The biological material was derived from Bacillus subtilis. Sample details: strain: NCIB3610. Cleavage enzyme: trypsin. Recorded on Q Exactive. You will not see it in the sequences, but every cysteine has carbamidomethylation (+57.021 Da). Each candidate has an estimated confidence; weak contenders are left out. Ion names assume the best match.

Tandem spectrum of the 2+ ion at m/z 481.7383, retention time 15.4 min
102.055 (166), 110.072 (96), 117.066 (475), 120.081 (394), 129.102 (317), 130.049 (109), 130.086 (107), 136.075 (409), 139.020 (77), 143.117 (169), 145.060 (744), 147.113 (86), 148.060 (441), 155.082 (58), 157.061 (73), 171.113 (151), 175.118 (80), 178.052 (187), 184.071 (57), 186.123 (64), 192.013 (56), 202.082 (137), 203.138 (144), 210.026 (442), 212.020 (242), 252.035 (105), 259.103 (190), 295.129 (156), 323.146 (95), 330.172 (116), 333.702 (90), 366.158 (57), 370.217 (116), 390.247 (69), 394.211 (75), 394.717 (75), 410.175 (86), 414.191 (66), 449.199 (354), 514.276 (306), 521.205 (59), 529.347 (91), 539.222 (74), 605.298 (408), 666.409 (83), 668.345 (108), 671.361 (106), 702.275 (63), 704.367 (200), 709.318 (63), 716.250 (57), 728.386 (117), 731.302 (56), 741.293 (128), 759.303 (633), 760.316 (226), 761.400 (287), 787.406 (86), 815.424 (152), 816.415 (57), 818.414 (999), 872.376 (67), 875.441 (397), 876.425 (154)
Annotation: 147.113 is y1, 704.367 is y6, 761.400 is y7, 818.414 is y8, 875.441 is y9, 145.060 is b2, 202.082 is b3, 259.103 is b4, 129.102 is y1-H2O, 130.086 is y1-NH3, 184.071 is b3-H2O, 117.066 is a2, 102.055 is imm(E)
First choice: SGGGGEKGWK [very high, 98%]
Mods: none; Bonds covered: 5 of 9; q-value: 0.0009; Species: Bacillus subtilis; Measured neutral mass: 961.462 Da; Order not shown by the fragments: G5-W9